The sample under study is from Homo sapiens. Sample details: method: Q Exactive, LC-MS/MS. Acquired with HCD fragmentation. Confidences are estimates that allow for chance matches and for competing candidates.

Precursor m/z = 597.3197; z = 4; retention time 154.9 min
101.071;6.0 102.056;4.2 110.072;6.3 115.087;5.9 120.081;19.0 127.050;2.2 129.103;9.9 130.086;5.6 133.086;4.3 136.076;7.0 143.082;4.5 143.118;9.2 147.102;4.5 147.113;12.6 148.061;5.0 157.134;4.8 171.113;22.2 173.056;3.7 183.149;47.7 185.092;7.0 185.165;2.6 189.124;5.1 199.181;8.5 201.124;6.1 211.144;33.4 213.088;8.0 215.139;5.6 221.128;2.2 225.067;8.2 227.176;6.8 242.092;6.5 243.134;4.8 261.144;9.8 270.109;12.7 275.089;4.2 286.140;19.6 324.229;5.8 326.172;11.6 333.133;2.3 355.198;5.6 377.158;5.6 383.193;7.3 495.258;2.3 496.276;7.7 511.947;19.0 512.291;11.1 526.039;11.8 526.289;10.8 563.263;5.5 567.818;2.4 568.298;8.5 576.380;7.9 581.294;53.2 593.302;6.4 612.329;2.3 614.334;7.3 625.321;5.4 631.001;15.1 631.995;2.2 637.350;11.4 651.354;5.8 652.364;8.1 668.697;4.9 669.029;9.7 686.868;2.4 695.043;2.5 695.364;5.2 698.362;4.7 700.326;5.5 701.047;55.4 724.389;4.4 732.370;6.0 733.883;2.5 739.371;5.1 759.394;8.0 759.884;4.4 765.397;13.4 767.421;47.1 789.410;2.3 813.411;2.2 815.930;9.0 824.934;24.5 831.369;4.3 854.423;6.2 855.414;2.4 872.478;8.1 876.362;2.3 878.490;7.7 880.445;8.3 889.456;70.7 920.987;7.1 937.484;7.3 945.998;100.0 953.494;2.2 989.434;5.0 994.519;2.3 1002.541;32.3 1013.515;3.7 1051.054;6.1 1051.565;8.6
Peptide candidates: {"IGDPLLEDTRMGPLINRPHLE": "99%"}
Modifications: none
Formula: C104H172N30O32S
Share of listed intensity explained: 66%
From protein: 4-trimethylaminobutyraldehyde dehydrogenase (ALDH9A1, P49189)
Protein positions: 317-337
Matched peaks:
- 102.056: Imm-E
- 110.072: Imm-H
- 143.118: a2
- 148.061: y1
- 171.113: b2
- 173.056: internal-GD
- 183.149: internal-PL-CO
- 185.092: internal-DP-CO
- 199.181: internal-LL-CO
- 211.144: internal-PL
- 213.088: internal-DP
- 227.176: internal-LL
- 243.134: y2-H2O
- 261.144: y2
- 270.109: internal-GDP
- 286.140: b3
- 324.229: internal-PLL
- 326.172: internal-DPL
- 355.198: a4
- 383.193: b4
- 495.258: y4
- 496.276: b5
- 511.947: y13+++
- 526.039: y18++++
- 526.289: y18++++ isotope
- 568.298: internal-PLLED
- 593.302: y15+++
- 631.001: y16+++
- 651.354: y5
- 668.697: y17+++
- 669.029: y17+++ isotope
- 701.047: y18+++
- 765.397: y6
- 767.421: y13++
- 815.930: y14-H2O++
- 824.934: y14++
- 878.490: y7
- 880.445: y15-H2O++
- 889.456: y15++
- 945.998: y16++
- 1002.541: y17++